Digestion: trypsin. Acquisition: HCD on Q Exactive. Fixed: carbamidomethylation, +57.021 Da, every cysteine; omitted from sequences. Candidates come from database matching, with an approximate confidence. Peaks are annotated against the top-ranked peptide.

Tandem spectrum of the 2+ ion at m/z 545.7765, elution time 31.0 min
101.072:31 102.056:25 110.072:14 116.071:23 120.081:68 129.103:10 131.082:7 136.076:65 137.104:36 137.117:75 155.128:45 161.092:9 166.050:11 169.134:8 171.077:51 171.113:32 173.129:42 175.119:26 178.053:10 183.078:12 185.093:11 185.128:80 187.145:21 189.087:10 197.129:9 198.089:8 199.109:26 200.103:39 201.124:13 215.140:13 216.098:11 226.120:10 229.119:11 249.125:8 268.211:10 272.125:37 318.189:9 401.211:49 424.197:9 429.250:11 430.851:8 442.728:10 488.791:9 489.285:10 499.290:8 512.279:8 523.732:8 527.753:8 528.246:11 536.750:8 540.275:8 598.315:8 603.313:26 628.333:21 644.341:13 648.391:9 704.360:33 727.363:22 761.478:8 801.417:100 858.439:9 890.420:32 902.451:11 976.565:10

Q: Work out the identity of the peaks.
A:
185.13 → y1 +R(+10.01)
429.25 → y3 +PF
603.31 → y5 +SS
704.36 → y6 +T
801.42 → y7 +P
401.21 → y7^2
902.45 → y8 +T
189.09 → b2 +ST
442.73 → y8-H2O^2
171.08 → b2-H2O
272.13 → b3-H2O
161.09 → a2
120.08 → immonium F

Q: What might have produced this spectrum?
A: STTPTSSPFR(+10.01)
Probability: 99%
Also possible: none close

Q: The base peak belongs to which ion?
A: That's y7 at m/z 801.417, in other words the last 7 residues (PTSSPFR), charge 1+.

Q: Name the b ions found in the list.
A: b2.

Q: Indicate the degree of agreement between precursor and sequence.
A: Against the calculated m/z of 545.7738, the error is +5.0 ppm.